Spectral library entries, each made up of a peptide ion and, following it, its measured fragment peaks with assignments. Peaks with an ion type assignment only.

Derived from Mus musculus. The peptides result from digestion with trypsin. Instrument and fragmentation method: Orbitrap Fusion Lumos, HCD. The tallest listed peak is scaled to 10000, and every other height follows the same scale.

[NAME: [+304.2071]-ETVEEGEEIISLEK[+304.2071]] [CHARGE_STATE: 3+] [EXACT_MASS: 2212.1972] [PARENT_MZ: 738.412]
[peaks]
102.055=1461 = imm(E);
305.215=2895 = intact tag;
316.114=1418 = EEG internal;
451.321=10000 = y1;
580.363=3774 = y2;
634.375=2792 = b3;
693.450=1486 = y3;
763.416=3010 = b4;
780.481=3144 = y4;
892.460=2416 = b5;
893.567=1178 = y5;
949.481=1606 = b6;
1078.524=1383 = b7;
1207.566=3572 = b8
How sure: highly likely, 90%

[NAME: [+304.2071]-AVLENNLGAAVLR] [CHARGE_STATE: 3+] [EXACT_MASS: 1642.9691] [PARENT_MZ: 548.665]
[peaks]
102.055=879 = imm(E);
175.119=1299 = y1;
200.103=464 = GAA internal;
229.094=715 = NN internal;
271.177=1027 = y2-NH3;
288.203=439 = y2;
299.172=396 = GAAV internal;
305.215=2966 = intact tag;
376.252=2390 = b1;
387.272=645 = y3;
458.309=1369 = y4;
475.321=6383 = b2;
529.347=1284 = y5;
586.368=10000 = y6;
588.405=4887 = b3;
699.453=1663 = y7;
717.448=3054 = b4;
813.494=792 = y8;
831.492=1723 = b5;
910.513=533 = y9-NH3;
927.536=436 = y9;
928.510=755 = b6-NH3;
945.534=1264 = b6
How sure: almost certain, 99%

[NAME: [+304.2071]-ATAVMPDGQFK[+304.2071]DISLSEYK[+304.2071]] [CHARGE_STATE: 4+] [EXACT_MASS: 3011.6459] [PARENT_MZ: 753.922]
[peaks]
104.053=1171 = imm(M);
136.076=654 = imm(Y);
173.129=402 = IS-CO internal;
201.123=507 = IS internal;
213.087=945 = PD internal;
217.082=389 = SE internal;
270.109=659 = PDG internal;
305.215=880 = intact tag;
376.252=909 = b1;
398.168=1313 = PDGQ internal;
451.321=4021 = y1;
477.300=929 = b2;
548.337=5796 = b3;
614.384=4675 = y2;
619.411=770 = a4;
647.406=10000 = b4;
695.408=1002 = FK[+304.2071]D internal;
743.427=1398 = y3;
750.452=395 = a5;
778.447=7285 = b5;
830.460=2935 = y4;
919.533=428 = y10++;
935.507=1555 = b12++;
943.544=670 = y5;
990.521=464 = b7;
1026.558=459 = b14-H2O++;
1030.575=1611 = y6;
1118.112=631 = y14++
How sure: almost certain, 99%

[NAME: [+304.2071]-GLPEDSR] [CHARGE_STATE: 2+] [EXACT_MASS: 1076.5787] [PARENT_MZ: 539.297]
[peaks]
158.092=390 = y1-NH3;
175.119=925 = y1;
199.108=206 = PE-CO internal;
227.103=287 = PE internal;
245.124=440 = y2-NH3;
262.151=10000 = y2;
305.215=376 = intact tag;
342.129=459 = PED internal;
362.236=820 = b1;
377.178=617 = y3;
447.326=600 = a2;
475.321=2281 = b2;
530.292=309 = prec-H2O++;
586.247=612 = y5-NH3;
603.275=539 = y5;
701.417=636 = b4;
816.444=3184 = b5
How sure: almost certain, 99%

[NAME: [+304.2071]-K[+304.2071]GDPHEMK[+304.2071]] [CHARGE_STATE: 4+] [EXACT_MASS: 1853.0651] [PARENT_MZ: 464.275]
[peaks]
110.072=2505 = imm(H);
207.125=1147 = PH-CO internal;
235.120=5034 = PH internal;
239.114=351 = HE-CO internal;
249.099=286 = HE-H2O internal;
267.110=944 = HE internal;
305.215=504 = intact tag;
364.163=869 = PHE internal;
397.774=263 = b2++;
424.736=3247 = y4++;
451.321=2277 = y1;
455.287=10000 = b3++;
473.262=1469 = y5++;
503.814=1003 = b4++;
582.362=3569 = y2;
693.399=609 = y3-H2O;
711.405=4158 = y3;
848.464=302 = y4
How sure: almost certain, 99%